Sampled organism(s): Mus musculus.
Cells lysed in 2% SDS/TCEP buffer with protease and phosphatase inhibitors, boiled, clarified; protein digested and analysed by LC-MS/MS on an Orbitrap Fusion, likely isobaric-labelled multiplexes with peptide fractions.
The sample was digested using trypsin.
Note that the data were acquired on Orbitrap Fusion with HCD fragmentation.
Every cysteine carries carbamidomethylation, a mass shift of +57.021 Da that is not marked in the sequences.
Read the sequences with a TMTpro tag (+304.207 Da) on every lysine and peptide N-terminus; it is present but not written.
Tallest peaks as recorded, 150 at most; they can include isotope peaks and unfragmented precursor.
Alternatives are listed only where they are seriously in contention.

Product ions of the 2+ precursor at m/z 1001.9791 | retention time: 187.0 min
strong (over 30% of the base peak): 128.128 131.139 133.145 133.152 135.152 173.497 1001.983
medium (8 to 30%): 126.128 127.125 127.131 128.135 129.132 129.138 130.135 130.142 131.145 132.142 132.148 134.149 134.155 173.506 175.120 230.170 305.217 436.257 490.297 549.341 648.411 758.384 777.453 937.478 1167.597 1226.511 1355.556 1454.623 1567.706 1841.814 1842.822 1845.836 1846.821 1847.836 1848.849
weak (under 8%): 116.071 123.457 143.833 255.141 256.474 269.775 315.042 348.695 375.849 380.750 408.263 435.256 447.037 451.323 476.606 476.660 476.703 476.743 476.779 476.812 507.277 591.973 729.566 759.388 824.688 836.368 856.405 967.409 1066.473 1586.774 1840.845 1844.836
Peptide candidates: {"MIVECVMNNATCTR": "confident, 99%"}
Molecular formula: C74[13C]7H140N22[15N]2O26S4
Monoisotopic mass: 2001.9429 Da
Bonds covered: 8 of 13
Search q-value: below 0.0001
Neutral mass: 2001.944 Da
Fragment assignments:
| m/z | ion |
|---|---|
| 1001.983 | parent^2 |
| 135.152 | reporter |
| 133.145 | reporter |
| 133.152 | reporter |
| 128.128 | reporter |
| 131.139 | reporter |
| 134.149 | reporter |
| 128.135 | reporter |
| 130.142 | reporter |
| 131.145 | reporter |
| 129.132 | reporter |
| 436.257 | b1 |
| 127.131 | reporter |
| 132.148 | reporter |
| 134.155 | reporter |
| 132.142 | reporter |
| 130.135 | reporter |
| 127.125 | reporter |
| 126.128 | reporter |
| 1226.511 | y10 |
| 129.138 | reporter |
| 1454.623 | y12 |
| 648.411 | b3 |
| 1567.706 | y13 |
| 549.341 | b2 |
| 175.120 | y1 |
| 937.478 | b5 |
| 777.453 | b4 |
| 1167.597 | b7 |
| 305.217 | intact tag |
| 1355.556 | y11 |
| 408.263 | a1 |
| 1066.473 | y9 |
| 967.409 | y8 |
| 836.368 | y7 |